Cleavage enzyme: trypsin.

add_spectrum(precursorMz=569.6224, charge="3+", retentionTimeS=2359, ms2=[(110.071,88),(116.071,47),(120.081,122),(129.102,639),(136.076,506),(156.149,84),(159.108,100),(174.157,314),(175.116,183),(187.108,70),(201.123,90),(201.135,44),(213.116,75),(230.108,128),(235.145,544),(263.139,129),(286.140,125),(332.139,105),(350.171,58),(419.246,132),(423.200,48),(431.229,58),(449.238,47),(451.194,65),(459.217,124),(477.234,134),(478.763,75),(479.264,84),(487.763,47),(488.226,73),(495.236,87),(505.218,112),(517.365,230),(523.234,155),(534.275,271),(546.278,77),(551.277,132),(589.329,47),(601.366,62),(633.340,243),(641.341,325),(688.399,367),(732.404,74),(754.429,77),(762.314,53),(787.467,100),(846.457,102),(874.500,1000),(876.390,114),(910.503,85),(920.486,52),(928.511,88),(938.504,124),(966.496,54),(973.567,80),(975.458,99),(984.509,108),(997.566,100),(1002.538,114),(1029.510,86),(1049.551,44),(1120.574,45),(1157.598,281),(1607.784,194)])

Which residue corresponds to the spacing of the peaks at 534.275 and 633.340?
A gap of 99.065 fits valine (V), residue mass 99.068.

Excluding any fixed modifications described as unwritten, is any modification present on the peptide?
Modifications to report: none.

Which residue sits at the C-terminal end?
R, arginine.

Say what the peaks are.
m/z 175.116: y1
m/z 419.246: y3
m/z 534.275: y4
m/z 633.340: y5
m/z 732.404: y6
m/z 846.457: y7
m/z 1157.598: y10
m/z 1607.784: y14
m/z 975.458: b9
m/z 488.226: b9^2+
m/z 110.071: imm. H

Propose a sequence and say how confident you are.
VPESHPDVNVVDLMR (confidence 0.99)

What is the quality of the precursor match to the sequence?
Using the theoretical m/z of 569.6225, one obtains an error of -0.2 ppm.